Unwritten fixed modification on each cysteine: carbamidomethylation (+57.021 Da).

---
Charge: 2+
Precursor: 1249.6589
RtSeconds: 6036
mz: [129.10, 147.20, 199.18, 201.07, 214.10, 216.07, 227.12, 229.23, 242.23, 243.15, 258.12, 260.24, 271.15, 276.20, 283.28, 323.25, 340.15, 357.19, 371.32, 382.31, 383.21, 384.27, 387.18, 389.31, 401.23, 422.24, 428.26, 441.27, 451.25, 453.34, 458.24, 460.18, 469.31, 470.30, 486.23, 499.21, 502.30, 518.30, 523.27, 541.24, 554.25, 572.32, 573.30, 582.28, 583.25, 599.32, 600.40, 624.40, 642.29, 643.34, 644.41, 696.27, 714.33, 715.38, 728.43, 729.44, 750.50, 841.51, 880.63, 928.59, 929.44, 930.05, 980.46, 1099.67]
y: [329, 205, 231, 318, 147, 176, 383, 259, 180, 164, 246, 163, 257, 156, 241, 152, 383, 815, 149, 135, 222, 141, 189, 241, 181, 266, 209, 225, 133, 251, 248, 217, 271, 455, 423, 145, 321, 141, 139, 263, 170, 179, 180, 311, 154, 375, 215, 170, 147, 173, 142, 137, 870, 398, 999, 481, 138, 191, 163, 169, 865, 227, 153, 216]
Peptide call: SKGNVIDPLDM[Oxidation]VDGISLPELLEK
Estimated confidence: firm, 99%
Runners-up: none in contention
Modifications: oxidation on M11; Elemental formula: C109H184N26O38S; Calculated mass: 2497.2986 Da; Mass error: +1.9 ppm; Bond coverage: 12 of 22; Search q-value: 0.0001; Observed mass: 2497.303 Da; Order not fixed by the main ion series: S1-K2, G3-N4, P8-I15, P18-E19
Identified fragments: y6 (728.43), b7 (714.33), y6 isotope (729.44), b5 (486.23), b7 isotope (715.38), b6 (599.32), y1-H2O (129.10), y4 (502.30), b6-NH3 (582.28), b5-NH3 (469.31), a5 (458.24), y2-H2O (258.12), y3 (389.31), b2-NH3 (199.18), y1 (147.20), y7 (841.51), b4 (387.18), b2 (216.07), y8 (928.59), y2 (276.20), b6-NH3 isotope (583.25), b7-H2O (696.27)

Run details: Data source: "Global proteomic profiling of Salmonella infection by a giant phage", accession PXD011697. Organism: Salmonella phage SPN3US. Sample conditions: material: cells; medium: M9CA medium with glucose. The digestion used trypsin. Mass spectrometer used: Orbitrap Fusion Lumos. Fragment tolerance: 0.5 m/z.